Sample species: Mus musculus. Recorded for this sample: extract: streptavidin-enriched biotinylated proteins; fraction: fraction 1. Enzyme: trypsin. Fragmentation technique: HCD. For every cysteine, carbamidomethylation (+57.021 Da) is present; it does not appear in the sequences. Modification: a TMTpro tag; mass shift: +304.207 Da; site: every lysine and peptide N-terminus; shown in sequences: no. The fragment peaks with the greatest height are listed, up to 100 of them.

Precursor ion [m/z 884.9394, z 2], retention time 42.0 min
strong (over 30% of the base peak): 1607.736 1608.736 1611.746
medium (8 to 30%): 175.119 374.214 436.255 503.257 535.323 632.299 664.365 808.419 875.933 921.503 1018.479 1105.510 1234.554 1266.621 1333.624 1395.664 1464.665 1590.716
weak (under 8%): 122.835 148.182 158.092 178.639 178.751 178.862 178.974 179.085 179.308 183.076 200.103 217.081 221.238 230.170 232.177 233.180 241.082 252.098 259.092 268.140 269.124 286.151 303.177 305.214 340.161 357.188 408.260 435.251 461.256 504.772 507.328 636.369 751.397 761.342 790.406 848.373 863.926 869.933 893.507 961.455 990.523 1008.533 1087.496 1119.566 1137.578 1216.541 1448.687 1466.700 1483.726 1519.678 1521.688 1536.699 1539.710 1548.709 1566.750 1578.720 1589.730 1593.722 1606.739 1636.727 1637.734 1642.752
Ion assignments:
- y1-NH3+, 158.092
- y1+, 175.119
- int. AQ, 200.103
- int. ES, 217.081
- int. EE-H2O, 241.082
- int. EE, 259.092
- y2-NH3+, 286.151
- y2+, 303.177
- whole tag, 305.214
- y3-NH3+, 357.188
- y3+, 374.214
- a1+, 408.260
- b1+, 436.255
- y4+, 503.257
- a2+, 507.328
- b2+, 535.323
- y5+, 632.299
- a3+, 636.369
- b3+, 664.365
- b4+, 751.397
- y6+, 761.342
- b5-H2O+, 790.406
- b5+, 808.419
- y7+, 848.373
- p-H2O++, 875.933
- a6+, 893.507
- b6+, 921.503
- y8+, 961.455
- b7-H2O+, 990.523
- b7+, 1008.533
- y9+, 1018.479
- y10-H2O+, 1087.496
- y10+, 1105.510
- b8-H2O+, 1119.566
- b8+, 1137.578
- y11-H2O+, 1216.541
- y11+, 1234.554
- b9+, 1266.621
- y12+, 1333.624
- b10+, 1395.664
- b11-H2O+, 1448.687
- b11+, 1466.700
Candidate sequences:
  MVESGLSEEEAQR (confident, 99%)
Modified residues: only the fixed ones; Monoisotopic mass: 1767.8634 Da; Backbone bonds with an ion: 12 of 12; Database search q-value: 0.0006; From protein: NAD-dependent malic enzyme, mitochondrial (Me2, Q99KE1); Location: 327-339; Precursor neutral mass: 1767.864 Da; Order taken from the database: none